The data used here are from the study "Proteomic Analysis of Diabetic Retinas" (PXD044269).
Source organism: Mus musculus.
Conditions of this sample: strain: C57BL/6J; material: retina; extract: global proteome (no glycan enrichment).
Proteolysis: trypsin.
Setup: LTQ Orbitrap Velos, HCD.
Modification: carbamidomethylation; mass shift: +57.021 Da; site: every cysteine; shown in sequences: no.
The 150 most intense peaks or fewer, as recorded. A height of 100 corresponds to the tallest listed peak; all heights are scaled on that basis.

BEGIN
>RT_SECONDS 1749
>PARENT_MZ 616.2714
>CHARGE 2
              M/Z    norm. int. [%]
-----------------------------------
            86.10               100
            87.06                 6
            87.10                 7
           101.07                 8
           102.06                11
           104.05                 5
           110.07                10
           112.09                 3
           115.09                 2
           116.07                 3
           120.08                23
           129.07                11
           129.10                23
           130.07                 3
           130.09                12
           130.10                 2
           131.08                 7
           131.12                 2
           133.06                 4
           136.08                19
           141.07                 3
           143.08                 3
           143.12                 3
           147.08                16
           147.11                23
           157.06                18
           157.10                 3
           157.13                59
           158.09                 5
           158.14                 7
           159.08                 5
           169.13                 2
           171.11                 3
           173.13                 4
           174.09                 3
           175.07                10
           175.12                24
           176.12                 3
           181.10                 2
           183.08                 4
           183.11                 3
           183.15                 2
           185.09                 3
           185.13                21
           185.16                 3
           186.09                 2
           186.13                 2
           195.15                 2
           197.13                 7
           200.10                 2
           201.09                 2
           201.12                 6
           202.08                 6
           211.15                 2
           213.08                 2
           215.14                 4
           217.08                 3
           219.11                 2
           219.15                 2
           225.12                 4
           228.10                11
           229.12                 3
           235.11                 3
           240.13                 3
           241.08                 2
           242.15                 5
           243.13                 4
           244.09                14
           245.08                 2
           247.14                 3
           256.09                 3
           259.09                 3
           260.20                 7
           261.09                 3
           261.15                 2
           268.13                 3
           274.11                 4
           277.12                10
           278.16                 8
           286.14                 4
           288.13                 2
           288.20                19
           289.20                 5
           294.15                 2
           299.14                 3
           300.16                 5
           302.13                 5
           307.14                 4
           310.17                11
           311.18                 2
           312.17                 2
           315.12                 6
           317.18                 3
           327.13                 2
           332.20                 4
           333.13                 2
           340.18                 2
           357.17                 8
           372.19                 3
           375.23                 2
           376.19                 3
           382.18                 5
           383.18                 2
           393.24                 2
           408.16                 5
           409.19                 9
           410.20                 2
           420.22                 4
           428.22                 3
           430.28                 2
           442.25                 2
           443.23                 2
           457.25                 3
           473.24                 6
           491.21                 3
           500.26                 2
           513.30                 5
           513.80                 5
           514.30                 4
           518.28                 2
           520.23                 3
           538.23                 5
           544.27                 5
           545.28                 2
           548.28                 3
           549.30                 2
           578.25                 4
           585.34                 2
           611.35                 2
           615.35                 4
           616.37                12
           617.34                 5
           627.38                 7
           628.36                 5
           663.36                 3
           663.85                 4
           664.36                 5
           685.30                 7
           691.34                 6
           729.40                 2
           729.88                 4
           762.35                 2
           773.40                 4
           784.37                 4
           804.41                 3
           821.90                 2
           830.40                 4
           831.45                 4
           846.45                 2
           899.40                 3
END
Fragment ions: y1 (147.11), y2 (278.16), y3 (409.19), y4 (538.23), y5 (685.30), y6 (784.37), y7 (899.40), b2 (175.07), b4 (333.13), y1-H2O (129.10), y1-NH3 (130.09), y4-H2O (520.23), b2-H2O (157.06), b3-H2O (228.10), b4-H2O (315.12), a2 (147.08), internal-SDV (302.13), internal-VFE (376.19), internal-FEM (408.16), internal-DVFE (491.21), Imm-E (102.06), Imm-M (104.05), Imm-F (120.08), y1-H2O isotope (130.10), y3 isotope (410.20)
Interpretation: SSASDVFEMMK - very strong, 99%
Elemental formula: C51H82N12O19S2 | Monoisotopic mass: 1230.5261 Da | Intensity explained: 24% | Protein: Retinal guanylyl cyclase 2 (Gucy2f, Q5SDA5) | Protein positions: 589-599 | Protein's organism: Mus musculus | Observed mass: 1230.528 Da | Residues whose order the peaks leave open: A3-S4